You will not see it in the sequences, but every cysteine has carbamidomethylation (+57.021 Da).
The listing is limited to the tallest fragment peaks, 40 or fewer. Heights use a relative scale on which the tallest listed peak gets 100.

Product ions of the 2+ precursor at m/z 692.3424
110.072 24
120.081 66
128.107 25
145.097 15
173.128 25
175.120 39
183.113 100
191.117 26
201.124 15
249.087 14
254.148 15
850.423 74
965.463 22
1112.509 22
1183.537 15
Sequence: VTAFDGTTTLSDR
Confidence: fairly high, 90%
Monoisotopic mass: 1382.6678 Da; Precursor error: +1.8 ppm; Explained intensity: 79%; Cleavages seen: 5 of 12; Observed mass: 1382.670 Da; Residues whose order the peaks leave open: V1-T2, G6-D12
Matched peaks:
y1	175.120
y8	850.423
y9	965.463
y10	1112.509
y11	1183.537
b2	201.124
b2-H2O	183.113
b3-H2O	254.148
a2	173.128
imm F	120.081

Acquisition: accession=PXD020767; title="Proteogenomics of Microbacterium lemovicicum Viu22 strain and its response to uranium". Organism(s): Microbacterium sp. LEw-1055. Sample details: strain: Viu22. Proteins were digested with trypsin. Mass spectrometer used: Q Exactive HF.